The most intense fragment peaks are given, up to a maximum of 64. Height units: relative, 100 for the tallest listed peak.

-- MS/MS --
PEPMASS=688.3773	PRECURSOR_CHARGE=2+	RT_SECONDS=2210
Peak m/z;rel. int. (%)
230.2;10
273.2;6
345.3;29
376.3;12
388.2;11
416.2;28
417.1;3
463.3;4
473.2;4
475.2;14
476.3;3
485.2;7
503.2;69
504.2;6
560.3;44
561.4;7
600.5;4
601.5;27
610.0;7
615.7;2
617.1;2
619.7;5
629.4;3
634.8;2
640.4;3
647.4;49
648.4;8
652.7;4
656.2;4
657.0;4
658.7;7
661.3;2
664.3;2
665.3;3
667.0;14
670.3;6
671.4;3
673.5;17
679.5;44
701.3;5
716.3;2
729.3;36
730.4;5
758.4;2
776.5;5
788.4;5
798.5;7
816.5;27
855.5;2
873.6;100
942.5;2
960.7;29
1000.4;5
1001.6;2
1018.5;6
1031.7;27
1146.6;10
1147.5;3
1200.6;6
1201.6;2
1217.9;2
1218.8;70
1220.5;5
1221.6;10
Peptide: (+229.16)-DASPESPSK(+229.16)
Estimated probability: 99%
Monoisotopic mass: 1374.7397 Da; Explained intensity: 70%; Cleavages seen: 8 of 8; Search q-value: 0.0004; Protein: Neuroendocrine secretory protein 55 (GNAS, O95467); Residues: 228-236; Taxon: Homo sapiens; Measured neutral mass: 1374.740 Da
Peak identities: b1 345.3, y1 376.3, a2 388.2, b2 416.2, b2 isotope 417.1, y2 463.3, a3 475.2, b3-H2O 485.2, b3 503.2, b3 isotope 504.2, y3 560.3, y3 isotope 561.4, b4 600.5, y4-H2O 629.4, y4 647.4, y4 isotope 648.4, p-H2O^2+ 679.5, b5 729.3, b5 isotope 730.4, y5-H2O 758.4, y5 776.5, a6 788.4, b6-H2O 798.5, b6 816.5, y6-H2O 855.5, y6 873.6, y7-H2O 942.5, y7 960.7, b8 1000.4, y8 1031.7

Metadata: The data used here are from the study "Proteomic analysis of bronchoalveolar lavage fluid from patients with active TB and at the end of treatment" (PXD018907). The sample comes from Homo sapiens. Sample details: material: bronchoalveolar lavage fluid supernatant; mixed groups: active TB pretreatment and end of treatment in one TMT set; extract: albumin and IgG depleted, C18 StageTip fractionated peptides; fraction: fraction 2. Digestion was done with trypsin. Instrument: Orbitrap Fusion Lumos (fragmentation by CID). Low-resolution MS/MS; allow 0.5 m/z on fragment masses.